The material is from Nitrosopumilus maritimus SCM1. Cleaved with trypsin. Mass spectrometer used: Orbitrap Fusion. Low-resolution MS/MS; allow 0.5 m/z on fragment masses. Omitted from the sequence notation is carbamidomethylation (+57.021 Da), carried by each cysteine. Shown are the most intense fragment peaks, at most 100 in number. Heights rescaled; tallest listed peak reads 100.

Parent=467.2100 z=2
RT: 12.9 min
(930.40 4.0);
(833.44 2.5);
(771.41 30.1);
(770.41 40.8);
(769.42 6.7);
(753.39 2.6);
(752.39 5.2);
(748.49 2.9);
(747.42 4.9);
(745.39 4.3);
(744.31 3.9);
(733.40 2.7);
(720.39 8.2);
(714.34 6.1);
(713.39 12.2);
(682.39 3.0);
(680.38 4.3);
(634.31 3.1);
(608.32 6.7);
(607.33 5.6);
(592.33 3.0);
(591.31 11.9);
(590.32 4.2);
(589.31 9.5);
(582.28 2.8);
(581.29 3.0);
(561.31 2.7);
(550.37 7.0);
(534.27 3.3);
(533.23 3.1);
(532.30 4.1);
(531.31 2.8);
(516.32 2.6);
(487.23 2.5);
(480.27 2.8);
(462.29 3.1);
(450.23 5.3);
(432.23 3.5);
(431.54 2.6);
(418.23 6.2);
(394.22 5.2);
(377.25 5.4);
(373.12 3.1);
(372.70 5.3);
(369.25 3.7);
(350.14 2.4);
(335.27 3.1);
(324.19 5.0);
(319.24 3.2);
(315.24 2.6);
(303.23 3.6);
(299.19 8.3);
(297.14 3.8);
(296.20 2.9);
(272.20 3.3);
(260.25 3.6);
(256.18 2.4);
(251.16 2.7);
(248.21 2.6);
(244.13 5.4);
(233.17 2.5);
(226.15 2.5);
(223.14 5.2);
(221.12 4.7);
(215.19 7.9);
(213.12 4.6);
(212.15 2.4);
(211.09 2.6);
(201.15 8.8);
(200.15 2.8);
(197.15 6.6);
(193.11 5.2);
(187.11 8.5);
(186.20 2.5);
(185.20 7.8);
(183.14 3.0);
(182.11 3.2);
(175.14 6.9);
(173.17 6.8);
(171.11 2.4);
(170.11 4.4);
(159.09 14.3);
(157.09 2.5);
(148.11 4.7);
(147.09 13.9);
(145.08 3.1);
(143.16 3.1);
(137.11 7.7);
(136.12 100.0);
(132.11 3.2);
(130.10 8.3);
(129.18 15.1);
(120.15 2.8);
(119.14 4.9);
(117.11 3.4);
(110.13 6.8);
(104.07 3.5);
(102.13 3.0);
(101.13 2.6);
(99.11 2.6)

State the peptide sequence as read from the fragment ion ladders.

Neutral precursor mass: 932.405 Da, from m/z 467.2100 at charge 2+.

y ladder (C-terminus first), start = water + proton (19.018):
y1 182.11: +163.09 = Y
y2 297.14: +115.03 = D
y3 394.22: +97.08 = P
y4 550.37: +156.15 = R
y5 713.39: +163.02 = Y
y6 770.41: +57.02 = G
Final y -> MH+: 163.00 = Y

YGYRPDY, calculated mass 932.403 Da, is the peptide that was matched.

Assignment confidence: 99%
Fragment assignments:
* 182.11 = y1
* 193.11 = a2
* 221.12 = b2
* 297.14 = y2
* 394.22 = y3
* 532.30 = y4-H2O
* 550.37 = y4
* 713.39 = y5
* 714.34 = y5 isotope
* 770.41 = y6